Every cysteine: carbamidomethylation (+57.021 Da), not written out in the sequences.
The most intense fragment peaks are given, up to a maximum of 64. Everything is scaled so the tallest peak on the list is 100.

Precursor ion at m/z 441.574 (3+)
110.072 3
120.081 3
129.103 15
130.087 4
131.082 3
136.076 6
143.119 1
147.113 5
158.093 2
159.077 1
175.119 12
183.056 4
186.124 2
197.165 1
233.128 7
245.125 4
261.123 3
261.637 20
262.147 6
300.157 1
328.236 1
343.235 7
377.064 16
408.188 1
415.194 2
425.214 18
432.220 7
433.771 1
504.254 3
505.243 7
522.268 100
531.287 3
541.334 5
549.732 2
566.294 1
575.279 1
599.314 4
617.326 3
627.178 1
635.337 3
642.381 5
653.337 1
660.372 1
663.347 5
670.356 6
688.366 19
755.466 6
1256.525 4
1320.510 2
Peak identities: 175.119 = y1; 262.147 = y2; 425.214 = y3; 522.268 = y4; 261.637 = y4^2; 186.124 = b2; 617.326 = b7; 688.366 = b8; 531.287 = b11^2; 158.093 = y1-NH3; 245.125 = y2-NH3; 408.188 = y3-NH3; 504.254 = y4-H2O; 505.243 = y4-NH3; 432.220 = y8-NH3^2; 599.314 = b7-H2O; 670.356 = b8-H2O; 566.294 = b12-NH3^2; 660.372 = a8; 131.082 = int SA-CO; 159.077 = int SA; 233.128 = int PY-CO; 261.123 = int PY; 136.076 = imm. Y
Candidate: GKGISSSAIPYSR
Estimated probability: 98%
Competing matches: nothing close
Formula: C57H95N17O19
Calculated mass: 1321.6990 Da
Source protein: Small ribosomal subunit protein uS15 N-terminal domain-containing protein (BJF96_g7501, A0A2J8EFI2)
Observed mass: 1321.700 Da
Order not fixed by the main ion series: G1-K2, G3-S7

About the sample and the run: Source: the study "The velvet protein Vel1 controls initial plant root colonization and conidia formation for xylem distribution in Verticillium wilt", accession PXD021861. Source organism: Verticillium dahliae JR2. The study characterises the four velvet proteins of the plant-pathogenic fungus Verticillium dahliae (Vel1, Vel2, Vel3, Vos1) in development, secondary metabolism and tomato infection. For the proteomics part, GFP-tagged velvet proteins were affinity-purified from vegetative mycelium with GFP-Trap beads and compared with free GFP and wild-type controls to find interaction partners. Protease: trypsin. The instrument in this experiment was Q Exactive HF. Note that fragments of known charge are reported as if singly charged.